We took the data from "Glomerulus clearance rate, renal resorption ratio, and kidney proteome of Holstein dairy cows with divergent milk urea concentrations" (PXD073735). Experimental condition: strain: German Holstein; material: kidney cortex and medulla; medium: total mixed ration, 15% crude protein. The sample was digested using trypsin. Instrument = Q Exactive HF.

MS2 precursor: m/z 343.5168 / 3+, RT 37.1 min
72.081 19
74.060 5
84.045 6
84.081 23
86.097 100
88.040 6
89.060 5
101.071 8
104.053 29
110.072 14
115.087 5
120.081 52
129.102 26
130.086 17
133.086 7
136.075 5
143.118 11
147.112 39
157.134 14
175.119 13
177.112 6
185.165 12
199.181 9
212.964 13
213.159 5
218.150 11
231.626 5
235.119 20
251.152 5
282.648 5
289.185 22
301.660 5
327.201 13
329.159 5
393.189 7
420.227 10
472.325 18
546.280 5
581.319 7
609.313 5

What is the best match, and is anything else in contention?
PHINFMAAK
Estimated probability: 0.99
Alternative assignments: none

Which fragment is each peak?
147.112 y1+, 74.060 y1++, 218.150 y2+, 289.185 y3+, 420.227 y4+, 235.119 b2+, 231.626 b4++, 609.313 b5+, 129.102 y1-H2O+, 130.086 y1-NH3+, 581.319 a5+, 251.152 int. HI, 84.081 imm. K-NH3, 86.097 imm. L/I, 104.053 imm. M, 110.072 imm. H, 120.081 imm. F

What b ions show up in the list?
b2, b4 and b5.

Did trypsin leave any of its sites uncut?
None present.

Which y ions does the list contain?
y1, y2, y3 and y4.

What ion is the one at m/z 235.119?
At m/z 235.119: b2+, corresponding to the first 2 residues (PH), charge 1+.